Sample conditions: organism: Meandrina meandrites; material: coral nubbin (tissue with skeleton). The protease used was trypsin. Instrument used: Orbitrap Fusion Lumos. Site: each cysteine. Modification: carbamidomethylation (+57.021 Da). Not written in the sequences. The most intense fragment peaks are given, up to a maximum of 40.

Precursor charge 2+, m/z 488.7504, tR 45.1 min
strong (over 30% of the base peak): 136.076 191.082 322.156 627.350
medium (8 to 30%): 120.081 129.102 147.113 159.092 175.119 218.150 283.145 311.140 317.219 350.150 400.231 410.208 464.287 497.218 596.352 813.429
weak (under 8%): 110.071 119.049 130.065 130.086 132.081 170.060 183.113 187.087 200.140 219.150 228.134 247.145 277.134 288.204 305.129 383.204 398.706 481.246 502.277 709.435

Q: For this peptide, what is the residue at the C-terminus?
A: Lysine, i.e. K.

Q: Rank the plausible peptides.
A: YWYFVAK
Probability correct: 99%

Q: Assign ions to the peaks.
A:
147.113 → y1
218.150 → y2
317.219 → y3
464.287 → y4
627.350 → y5
813.429 → y6
350.150 → b2
129.102 → y1-18
130.086 → y1-17
200.140 → y2-18
398.706 → y6-17^2+
322.156 → a2
219.150 → FV-28 internal
247.145 → FV internal
283.145 → YF-28 internal
311.140 → YF internal
410.208 → YFV internal
481.246 → YFVA internal
497.218 → WYF internal
120.081 → immonium F
136.076 → immonium Y
159.092 → immonium W